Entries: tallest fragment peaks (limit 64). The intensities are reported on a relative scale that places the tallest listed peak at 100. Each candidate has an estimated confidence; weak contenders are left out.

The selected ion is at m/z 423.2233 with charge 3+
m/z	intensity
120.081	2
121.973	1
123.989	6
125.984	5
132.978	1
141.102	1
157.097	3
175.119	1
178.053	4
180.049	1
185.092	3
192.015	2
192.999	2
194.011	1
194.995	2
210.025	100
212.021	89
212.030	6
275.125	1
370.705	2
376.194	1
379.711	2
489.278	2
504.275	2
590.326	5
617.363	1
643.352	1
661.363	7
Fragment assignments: y1 +R (175.119), y4 +ESI (504.275), y5 +L (617.363), b2 +HH (275.125), immonium F (120.081)
Best hit: HHQTFLESIR (confidence 90%)
Molecular formula: C56H86N18O16
Calculated monoisotopic mass: 1266.6469 Da
Intensity explained: 3%
Bonds covered: 4 of 9
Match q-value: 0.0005
Protein: ATPase family AAA domain-containing protein 3C (ATAD3C, Q5T2N8)
Taxon: Homo sapiens
Neutral mass: 1266.648 Da

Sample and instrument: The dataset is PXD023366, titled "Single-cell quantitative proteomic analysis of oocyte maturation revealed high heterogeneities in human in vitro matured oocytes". organism=Homo sapiens. Experimental condition: material: oocyte (single cell); time: metaphase II; treatment: in vitro maturation. Digestion was done with trypsin. How were the spectra acquired? On Q Exactive HF, using HCD.